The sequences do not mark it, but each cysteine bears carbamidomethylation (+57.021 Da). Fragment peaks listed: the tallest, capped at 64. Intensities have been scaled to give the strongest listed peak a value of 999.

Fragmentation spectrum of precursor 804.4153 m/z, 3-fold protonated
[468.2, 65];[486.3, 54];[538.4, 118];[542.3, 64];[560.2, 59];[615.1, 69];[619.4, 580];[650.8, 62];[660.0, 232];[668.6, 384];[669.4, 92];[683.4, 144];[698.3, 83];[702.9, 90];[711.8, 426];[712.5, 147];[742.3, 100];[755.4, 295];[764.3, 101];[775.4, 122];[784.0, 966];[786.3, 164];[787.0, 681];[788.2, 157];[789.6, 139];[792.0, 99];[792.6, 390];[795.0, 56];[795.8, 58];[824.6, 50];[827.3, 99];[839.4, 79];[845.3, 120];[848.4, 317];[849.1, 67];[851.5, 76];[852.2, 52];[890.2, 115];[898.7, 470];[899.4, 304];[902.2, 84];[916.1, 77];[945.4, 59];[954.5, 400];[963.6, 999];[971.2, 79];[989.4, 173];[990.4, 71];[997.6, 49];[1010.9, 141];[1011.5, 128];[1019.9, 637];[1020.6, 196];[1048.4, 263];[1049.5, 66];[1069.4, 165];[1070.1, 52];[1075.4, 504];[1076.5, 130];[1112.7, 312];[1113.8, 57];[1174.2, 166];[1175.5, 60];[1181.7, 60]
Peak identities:
764.3  y6
1075.4  y9
538.4  y9^2
619.4  y10^2
683.4  y11^2
711.8  y12^2
755.4  y13^2
784.0  y14^2
848.4  y15^2
898.7  y16^2
963.6  y17^2
1019.9  y18^2
1069.4  y19^2
615.1  b6
845.3  b8
902.2  b9
989.4  b10
1174.2  b12
668.6  b13^2
824.6  b16^2
702.9  y12-H2O^2
839.4  y15-H2O^2
468.2  b5-H2O
698.3  b7-H2O
827.3  b8-H2O
971.2  b10-H2O
990.4  b10 M+1
1076.5  y9 M+1
Best match: GSEVLETEGSGQR[+6.0201]PTLTTFFSR[+6.0201] [99%]
PTMs: a heavy SILAC label on R13 and a heavy SILAC label on R22 | Theoretical neutral mass: 2410.2167 Da | Error: +3.0 ppm | Explained intensity: 59% | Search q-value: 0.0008 | Protein's organism: Mus musculus

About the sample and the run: The biological material was derived from Mus musculus. Experimental condition: strain: TtT/GF; material: cultured cells; silac mix: vehicle (light) and SB431542 TGFβ receptor I inhibitor (heavy); fraction: fraction 5. The digest was prepared with trypsin. The mass spectrometer was LTQ Orbitrap. Fragment m/z values are accurate only to about 0.5.